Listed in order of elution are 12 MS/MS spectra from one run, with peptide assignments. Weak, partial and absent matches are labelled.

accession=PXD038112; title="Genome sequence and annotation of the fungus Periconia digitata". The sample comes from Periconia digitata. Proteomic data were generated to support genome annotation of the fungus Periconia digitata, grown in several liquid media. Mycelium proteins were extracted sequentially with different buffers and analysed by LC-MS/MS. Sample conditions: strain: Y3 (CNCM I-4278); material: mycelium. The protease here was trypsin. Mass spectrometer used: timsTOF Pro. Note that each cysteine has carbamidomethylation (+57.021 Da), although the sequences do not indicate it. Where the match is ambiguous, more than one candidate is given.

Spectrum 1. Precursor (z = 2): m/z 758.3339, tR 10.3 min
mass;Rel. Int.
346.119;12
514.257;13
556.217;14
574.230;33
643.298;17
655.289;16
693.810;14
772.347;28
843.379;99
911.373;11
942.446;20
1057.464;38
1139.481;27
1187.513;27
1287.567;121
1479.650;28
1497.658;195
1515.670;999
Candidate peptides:
- EVTEDVAEEHETK - high
Labelled peaks: internal-TED 346.119 | y(4)+ 514.257 | b(5)-H2O+ 556.217 | b(5)+ 574.230 | y(5)+ 643.298 | b(6)-H2O+ 655.289 | y(12)++ 693.810 | y(6)+ 772.347 | y(7)+ 843.379 | y(8)+ 942.446 | y(9)+ 1057.464 | b(10)+ 1139.481 | y(11)+ 1287.567 | parent+ 1515.670

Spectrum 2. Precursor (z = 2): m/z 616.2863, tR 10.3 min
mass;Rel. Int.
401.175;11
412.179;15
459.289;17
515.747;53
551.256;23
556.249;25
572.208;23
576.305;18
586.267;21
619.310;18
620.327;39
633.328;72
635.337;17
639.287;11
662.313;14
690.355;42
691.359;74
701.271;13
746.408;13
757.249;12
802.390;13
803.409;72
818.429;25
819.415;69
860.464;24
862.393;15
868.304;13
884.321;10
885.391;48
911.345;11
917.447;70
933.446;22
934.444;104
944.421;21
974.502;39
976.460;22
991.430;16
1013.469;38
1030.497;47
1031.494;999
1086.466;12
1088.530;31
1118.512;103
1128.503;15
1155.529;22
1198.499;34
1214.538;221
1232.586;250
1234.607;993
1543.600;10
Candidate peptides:
- NSPDQACQLAK - fairly high
Labelled peaks: y(4)+ 459.289 | y(9)++ 515.747 | y(6)+ 690.355 | y(7)+ 818.429 | b(8)-NH3+ 884.321 | y(8)+ 933.446 | y(9)-NH3+ 1013.469 | y(9)+ 1030.497

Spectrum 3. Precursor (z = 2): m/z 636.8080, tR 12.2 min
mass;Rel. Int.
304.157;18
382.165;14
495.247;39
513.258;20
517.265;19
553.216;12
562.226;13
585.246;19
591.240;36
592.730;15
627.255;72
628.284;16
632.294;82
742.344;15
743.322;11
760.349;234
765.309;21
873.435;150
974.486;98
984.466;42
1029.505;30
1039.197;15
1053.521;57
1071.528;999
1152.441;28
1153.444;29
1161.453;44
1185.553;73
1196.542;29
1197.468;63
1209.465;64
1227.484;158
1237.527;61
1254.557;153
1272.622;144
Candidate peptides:
- SNPTLQDNVER - high
Labelled peaks: y(2)+ 304.157 | b(4)-H2O+ 382.165 | b(5)-H2O+ 495.247 | b(5)+ 513.258 | y(4)+ 517.265 | parent-NH3++ 628.284 | y(5)+ 632.294 | y(6)-H2O+ 742.344 | y(6)-NH3+ 743.322 | y(6)+ 760.349 | y(7)+ 873.435 | y(8)+ 974.486 | y(9)-H2O+ 1053.521 | y(9)+ 1071.528 | y(10)+ 1185.553

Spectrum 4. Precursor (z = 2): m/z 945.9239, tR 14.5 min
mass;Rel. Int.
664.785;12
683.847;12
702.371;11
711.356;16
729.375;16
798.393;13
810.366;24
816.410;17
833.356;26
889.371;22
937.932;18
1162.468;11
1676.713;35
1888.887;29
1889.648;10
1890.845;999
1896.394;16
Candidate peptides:
- TLGTGDALSGEGGSGGGNNNR - fairly high
Labelled peaks: b(8)-H2O+ 711.356 | b(8)+ 729.375 | b(9)-H2O+ 798.393 | y(18)++ 810.366 | b(9)+ 816.410 | y(10)+ 889.371 | y(13)+ 1162.468 | y(19)+ 1676.713 | parent+ 1890.845

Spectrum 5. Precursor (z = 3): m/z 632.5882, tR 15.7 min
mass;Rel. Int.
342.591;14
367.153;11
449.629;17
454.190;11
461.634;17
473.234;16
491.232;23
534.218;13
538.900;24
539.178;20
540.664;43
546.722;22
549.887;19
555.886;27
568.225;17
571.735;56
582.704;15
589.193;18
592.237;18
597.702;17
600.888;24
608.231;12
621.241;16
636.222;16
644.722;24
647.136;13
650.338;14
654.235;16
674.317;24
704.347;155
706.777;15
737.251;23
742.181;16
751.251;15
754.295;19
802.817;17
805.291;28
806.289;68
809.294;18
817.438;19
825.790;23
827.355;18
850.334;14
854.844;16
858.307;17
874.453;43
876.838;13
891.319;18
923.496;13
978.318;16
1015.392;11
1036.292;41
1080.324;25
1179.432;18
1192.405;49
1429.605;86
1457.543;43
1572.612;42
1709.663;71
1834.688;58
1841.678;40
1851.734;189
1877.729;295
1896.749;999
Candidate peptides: no confident match

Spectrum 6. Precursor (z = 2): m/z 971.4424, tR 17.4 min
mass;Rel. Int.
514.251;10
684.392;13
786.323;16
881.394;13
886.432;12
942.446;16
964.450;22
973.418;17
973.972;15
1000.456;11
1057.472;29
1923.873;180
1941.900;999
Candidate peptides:
- QVGAAEVTEDVAEEHETK - low
Labelled peaks: y(8)+ 942.446 | b(10)+ 1000.456 | y(9)+ 1057.472 | parent+ 1941.900

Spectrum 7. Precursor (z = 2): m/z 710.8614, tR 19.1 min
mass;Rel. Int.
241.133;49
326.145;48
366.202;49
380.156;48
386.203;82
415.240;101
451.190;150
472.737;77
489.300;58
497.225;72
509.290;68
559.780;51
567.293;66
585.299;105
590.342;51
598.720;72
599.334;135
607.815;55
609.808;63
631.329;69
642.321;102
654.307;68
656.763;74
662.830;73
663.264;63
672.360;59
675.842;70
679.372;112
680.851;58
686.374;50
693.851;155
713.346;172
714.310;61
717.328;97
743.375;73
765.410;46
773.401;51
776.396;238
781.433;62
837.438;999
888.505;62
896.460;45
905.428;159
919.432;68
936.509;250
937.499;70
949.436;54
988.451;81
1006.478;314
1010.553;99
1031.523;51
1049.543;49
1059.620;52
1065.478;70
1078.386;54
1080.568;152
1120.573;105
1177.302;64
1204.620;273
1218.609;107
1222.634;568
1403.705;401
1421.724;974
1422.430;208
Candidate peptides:
- TTVITESADISQR - medium
Labelled peaks: y(11)++ 609.808 | y(7)+ 776.396 | y(8)+ 905.428 | y(9)-H2O+ 988.451 | y(9)+ 1006.478 | b(10)+ 1031.523 | y(11)+ 1218.609

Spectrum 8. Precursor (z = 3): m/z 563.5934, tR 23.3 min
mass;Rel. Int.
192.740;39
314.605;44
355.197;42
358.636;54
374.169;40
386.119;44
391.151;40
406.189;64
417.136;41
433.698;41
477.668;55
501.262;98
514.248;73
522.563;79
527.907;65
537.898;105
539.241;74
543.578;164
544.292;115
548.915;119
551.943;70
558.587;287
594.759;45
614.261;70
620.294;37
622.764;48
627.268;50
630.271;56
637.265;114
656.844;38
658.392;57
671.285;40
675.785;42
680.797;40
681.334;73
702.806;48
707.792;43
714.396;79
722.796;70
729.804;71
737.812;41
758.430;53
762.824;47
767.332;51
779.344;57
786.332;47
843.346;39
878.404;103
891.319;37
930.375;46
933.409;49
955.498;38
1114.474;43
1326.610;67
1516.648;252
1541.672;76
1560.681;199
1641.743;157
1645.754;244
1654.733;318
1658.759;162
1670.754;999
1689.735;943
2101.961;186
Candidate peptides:
- AQPRGNMREEEENK at M+1 - very low
Labelled peaks: y(5)-H2O+ 630.271 | b(13)-NH3++ 762.824 | y(7)+ 933.409 | b(13)+ 1541.672

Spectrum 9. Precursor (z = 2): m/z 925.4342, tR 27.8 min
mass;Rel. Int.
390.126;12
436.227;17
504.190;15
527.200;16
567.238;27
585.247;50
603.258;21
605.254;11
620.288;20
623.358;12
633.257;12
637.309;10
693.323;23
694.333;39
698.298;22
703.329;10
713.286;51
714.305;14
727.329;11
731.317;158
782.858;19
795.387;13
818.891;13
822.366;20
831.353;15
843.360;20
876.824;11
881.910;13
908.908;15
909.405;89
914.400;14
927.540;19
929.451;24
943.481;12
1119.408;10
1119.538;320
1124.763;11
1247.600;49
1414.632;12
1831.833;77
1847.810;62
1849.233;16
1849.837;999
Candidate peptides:
- SVDDSVQPISEGAEGFGR - fairly high
Labelled peaks: y(4)+ 436.227 | b(5)+ 504.190 | b(6)-H2O+ 585.247 | b(6)+ 603.258 | y(7)+ 693.323 | b(7)+ 731.317 | y(8)+ 822.366 | y(17)++ 881.910 | y(9)+ 909.405 | y(11)+ 1119.538 | y(12)+ 1247.600 | b(14)+ 1414.632 | parent+ 1849.837

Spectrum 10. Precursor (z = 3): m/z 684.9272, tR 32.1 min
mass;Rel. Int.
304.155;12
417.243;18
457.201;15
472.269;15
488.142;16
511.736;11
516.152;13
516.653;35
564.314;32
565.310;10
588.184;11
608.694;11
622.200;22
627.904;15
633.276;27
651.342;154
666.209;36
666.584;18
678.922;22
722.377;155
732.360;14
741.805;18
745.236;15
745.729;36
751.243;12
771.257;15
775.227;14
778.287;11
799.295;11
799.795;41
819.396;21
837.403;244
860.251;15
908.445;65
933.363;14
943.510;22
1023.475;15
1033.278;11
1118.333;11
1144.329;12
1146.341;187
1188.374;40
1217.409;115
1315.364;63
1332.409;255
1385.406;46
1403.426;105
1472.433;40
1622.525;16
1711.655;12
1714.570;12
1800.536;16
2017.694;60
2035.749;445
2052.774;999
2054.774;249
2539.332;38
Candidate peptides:
- GDGNIDFSGDNADASFLER, carrying an iron(III) ion in place of three protons (+52.911 Da) at an undetermined site - low
Labelled peaks: y(2)+ 304.155 | y(3)+ 417.243 | b(5)+ 457.201 | y(4)+ 564.314 | y(5)+ 651.342 | parent-H2O+++ 678.922 | y(6)+ 722.377 | y(7)-H2O+ 819.396 | y(7)+ 837.403 | y(8)+ 908.445 | b(14)-NH3+ 1385.406 | b(15)-NH3+ 1472.433 | parent+ 2052.774

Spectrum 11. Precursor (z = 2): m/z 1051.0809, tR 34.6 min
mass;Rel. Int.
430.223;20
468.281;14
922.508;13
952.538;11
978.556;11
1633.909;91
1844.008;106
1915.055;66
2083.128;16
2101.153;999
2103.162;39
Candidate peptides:
- SVAPIPATAGLGNPIQLAPGEK - fairly high
Labelled peaks: y(4)+ 430.223 | b(5)+ 468.281 | y(19)++ 922.508 | y(9)+ 952.538 | b(11)+ 978.556 | y(17)+ 1633.909 | y(19)+ 1844.008 | y(20)+ 1915.055 | parent+ 2101.153

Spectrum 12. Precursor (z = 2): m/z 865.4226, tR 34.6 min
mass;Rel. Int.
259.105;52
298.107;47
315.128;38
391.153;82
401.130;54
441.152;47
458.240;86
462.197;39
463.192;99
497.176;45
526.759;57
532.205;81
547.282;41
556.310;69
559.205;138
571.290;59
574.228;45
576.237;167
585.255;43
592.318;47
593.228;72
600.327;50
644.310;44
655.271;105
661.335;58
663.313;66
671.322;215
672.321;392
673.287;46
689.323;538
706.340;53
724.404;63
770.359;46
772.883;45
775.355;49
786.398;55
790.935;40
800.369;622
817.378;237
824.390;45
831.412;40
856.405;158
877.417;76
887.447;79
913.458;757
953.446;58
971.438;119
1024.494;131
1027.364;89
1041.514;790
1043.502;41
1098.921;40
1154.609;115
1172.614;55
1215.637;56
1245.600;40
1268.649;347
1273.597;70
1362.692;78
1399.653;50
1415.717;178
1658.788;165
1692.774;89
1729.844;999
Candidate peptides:
- ANEFNIQLEDVSITH - high
Labelled peaks: b(3)-NH3+ 298.107 | b(3)+ 315.128 | b(4)+ 462.197 | y(5)+ 556.310 | b(5)-NH3+ 559.205 | b(5)+ 576.237 | b(6)-H2O+ 671.322 | b(6)+ 689.323 | y(13)++ 772.883 | y(7)+ 800.369 | b(7)+ 817.378 | parent-H2O++ 856.405 | y(8)+ 913.458 | y(9)-NH3+ 1024.494 | y(9)+ 1041.514 | y(10)+ 1154.609 | a(11)+ 1245.600 | y(11)+ 1268.649 | b(11)+ 1273.597 | y(12)+ 1415.717 | y(14)+ 1658.788